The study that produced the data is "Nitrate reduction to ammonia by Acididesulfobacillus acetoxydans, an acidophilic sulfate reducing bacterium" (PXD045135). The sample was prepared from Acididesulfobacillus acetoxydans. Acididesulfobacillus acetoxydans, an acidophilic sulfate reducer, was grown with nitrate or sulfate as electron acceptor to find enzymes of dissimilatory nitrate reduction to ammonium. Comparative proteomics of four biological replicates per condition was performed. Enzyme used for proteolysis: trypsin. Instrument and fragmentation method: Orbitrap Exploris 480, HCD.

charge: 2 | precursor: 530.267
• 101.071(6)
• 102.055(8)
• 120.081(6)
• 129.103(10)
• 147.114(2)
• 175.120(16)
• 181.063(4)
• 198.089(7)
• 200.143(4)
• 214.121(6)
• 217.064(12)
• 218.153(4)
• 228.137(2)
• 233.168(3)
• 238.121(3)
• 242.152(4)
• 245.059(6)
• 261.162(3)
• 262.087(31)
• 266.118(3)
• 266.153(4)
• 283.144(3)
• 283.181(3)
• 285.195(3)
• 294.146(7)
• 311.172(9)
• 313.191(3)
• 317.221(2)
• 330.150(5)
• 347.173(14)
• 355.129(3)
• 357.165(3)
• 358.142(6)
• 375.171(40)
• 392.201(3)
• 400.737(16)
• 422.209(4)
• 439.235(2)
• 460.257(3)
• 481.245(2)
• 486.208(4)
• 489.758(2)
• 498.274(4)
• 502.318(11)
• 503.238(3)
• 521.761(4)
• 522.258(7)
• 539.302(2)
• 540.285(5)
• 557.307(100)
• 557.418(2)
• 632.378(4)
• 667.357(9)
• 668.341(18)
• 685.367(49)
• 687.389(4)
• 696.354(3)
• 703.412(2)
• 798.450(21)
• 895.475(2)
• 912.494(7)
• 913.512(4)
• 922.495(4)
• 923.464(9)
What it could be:
#1 M[Oxidation]NIQPLGDR (prob. 99%)
PTMs: oxidation on M1
Formula: C43H74N14O15S
Theoretical neutral mass: 1058.5179 Da
Share of listed intensity explained: 65%
Bonds covered: 7 of 8
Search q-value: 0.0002
Measured neutral mass: 1058.519 Da
Peak labels: 557.307 -> y5; 685.367 -> y6; 375.171 -> b3; 262.087 -> b2; 798.450 -> y7; 668.341 -> y6-NH3; 175.120 -> y1; 347.173 -> y3; 667.357 -> y6-H2O; 311.172 -> b3-CH4SO; 912.494 -> y8; 198.089 -> b2-CH4SO; 245.059 -> b2-NH3; 358.142 -> b3-NH3; 101.071 -> Imm-Q; 540.285 -> y5-NH3; 486.208 -> b4-NH3; 242.152 -> internal IQ; 460.257 -> y4; 895.475 -> y8-NH3; 228.137 -> internal NI; 439.235 -> b4-CH4SO